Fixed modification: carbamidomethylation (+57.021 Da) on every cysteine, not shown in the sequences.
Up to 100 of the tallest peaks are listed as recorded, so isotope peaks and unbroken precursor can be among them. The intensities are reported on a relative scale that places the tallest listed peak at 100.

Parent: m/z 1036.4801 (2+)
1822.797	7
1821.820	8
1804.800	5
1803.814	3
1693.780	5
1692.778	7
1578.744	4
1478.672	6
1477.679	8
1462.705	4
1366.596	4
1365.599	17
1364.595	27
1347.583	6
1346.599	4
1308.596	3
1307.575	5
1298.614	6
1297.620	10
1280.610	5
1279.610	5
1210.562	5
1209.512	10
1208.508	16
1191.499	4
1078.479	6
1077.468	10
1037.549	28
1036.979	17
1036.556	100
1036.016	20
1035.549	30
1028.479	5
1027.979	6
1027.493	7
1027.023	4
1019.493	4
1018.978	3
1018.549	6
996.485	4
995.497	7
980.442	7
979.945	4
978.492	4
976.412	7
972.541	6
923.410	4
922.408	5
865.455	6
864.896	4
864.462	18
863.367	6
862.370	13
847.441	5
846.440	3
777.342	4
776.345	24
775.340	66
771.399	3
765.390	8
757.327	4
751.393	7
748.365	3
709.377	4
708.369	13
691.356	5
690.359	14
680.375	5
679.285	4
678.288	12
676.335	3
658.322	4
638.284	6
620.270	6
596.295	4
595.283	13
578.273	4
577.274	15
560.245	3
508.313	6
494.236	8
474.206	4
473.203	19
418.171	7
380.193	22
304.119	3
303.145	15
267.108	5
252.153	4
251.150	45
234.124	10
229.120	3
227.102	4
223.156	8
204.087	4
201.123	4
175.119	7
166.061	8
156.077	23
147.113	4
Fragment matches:
- y1 +H, 156.077
- y2 +F, 303.145
- y3 +D, 418.171
- y5 +PY, 678.288
- y6 +P, 775.340
- y7 +S, 862.370
- y8 +N, 976.412
- y9 +T, 1077.468
- y10 +M, 1208.508
- y11 +V, 1307.575
- y12 +G, 1364.595
- y13 +I, 1477.679
- y15 +NT, 1692.778
- y16 +E, 1821.820
- y17++ +H, 979.945
- b2 +LH, 251.150
- b3 +E, 380.193
- b4 +N, 494.236
- b5 +T, 595.283
- b6 +I, 708.369
- b7 +G, 765.390
- b8 +V, 864.462
- b9 +M, 995.497
- b12 +TNS, 1297.620
- y6-H2O, 757.327
- y16-H2O, 1803.814
- y16-NH3, 1804.800
- b5-H2O, 577.274
- b6-H2O, 690.359
- b7-NH3, 748.365
- b8-H2O, 846.440
- b12-H2O, 1279.610
- a2, 223.156
- a6, 680.375
- internal-HE, 267.108
- internal-PPYD, 473.203
- internal-PPYDF, 620.270
- b2 isotope, 252.153
- internal-PPYD isotope, 474.206
- b5-H2O isotope, 578.273
- y5 isotope, 679.285
- b6-H2O isotope, 691.356
- b6 isotope, 709.377
- y6 isotope, 776.345
- y6 2nd isotope, 777.342
- y7 isotope, 863.367
- y17++ isotope, 980.442
- y9 isotope, 1078.479
- y10 isotope, 1209.512
- b12-H2O isotope, 1280.610
- b12 isotope, 1298.614
- y12 isotope, 1365.599
- y12 2nd isotope, 1366.596
- y13 isotope, 1478.672
- y15 isotope, 1693.780
Suggested sequence: LHENTIGVMTNSPPYDFH
Probability correct: 99%
Alternative assignments: none found
Mods: none | Elemental formula: C92H134N24O29S | Monoisotopic mass: 2070.9469 Da | Precursor mass error: -0.6 ppm | Intensity explained: 60% | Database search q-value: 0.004

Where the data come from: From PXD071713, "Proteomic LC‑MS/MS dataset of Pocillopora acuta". The sample originates from Pocillopora acuta. Sample details: material: whole larvae (pool of 10); time: stage 4 settler. Proteins were subjected to digestion with trypsin. Instrument: Q Exactive HF; fragmentation: HCD.